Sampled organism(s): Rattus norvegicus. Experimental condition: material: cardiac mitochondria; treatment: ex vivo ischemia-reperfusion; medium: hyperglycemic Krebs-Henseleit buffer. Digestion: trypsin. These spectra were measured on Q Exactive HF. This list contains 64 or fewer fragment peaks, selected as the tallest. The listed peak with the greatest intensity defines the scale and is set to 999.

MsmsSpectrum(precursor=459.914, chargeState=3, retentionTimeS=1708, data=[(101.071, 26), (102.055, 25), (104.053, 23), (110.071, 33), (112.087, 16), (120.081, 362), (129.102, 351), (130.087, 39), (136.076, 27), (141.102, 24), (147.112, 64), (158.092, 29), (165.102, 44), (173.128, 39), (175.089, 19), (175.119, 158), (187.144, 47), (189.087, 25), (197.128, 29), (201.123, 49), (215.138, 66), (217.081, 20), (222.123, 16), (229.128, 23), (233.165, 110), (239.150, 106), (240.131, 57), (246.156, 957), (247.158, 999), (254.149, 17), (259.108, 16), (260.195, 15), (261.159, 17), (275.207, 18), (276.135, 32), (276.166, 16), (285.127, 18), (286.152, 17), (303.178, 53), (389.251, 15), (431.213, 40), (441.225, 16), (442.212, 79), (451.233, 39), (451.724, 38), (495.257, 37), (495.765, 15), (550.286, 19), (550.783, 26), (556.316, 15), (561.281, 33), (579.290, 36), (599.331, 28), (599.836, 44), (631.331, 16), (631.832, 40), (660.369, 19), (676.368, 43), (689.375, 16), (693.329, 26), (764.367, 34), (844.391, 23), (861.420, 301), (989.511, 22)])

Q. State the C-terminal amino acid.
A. Arginine, symbol R.

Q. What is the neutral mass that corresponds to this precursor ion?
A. The value is 1376.720 Da, the product of (m/z − 1.00728) and 3.

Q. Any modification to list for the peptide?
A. Negative.

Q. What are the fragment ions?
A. 101.071 imm Q, 102.055 imm E, 112.087 imm R-NH3, 120.081 imm F, 158.092 y1-NH3+, 175.119 y1+, 233.165 a2+, 261.159 b2+, 286.152 y2-NH3+, 303.178 y2+, 431.213 y7++, 495.257 y8++, 550.286 y9-H2O++, 550.783 y9-H2O++ 13C, 561.281 y4-H2O+, 579.290 y4+, 693.329 y5+, 764.367 y6+, 844.391 y7-NH3+, 861.420 y7+, 989.511 y8+

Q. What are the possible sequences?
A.
1. LFQKPANFEQR | near certain, 99%

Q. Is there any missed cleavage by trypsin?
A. None were missed.

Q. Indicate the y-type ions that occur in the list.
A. y1, y2, y4, y5, y6, y7 and y8.

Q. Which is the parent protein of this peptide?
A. Utrophin (Utrn, G3V7L1), residues 1433 to 1443; it is shared, with other genes numbering 1.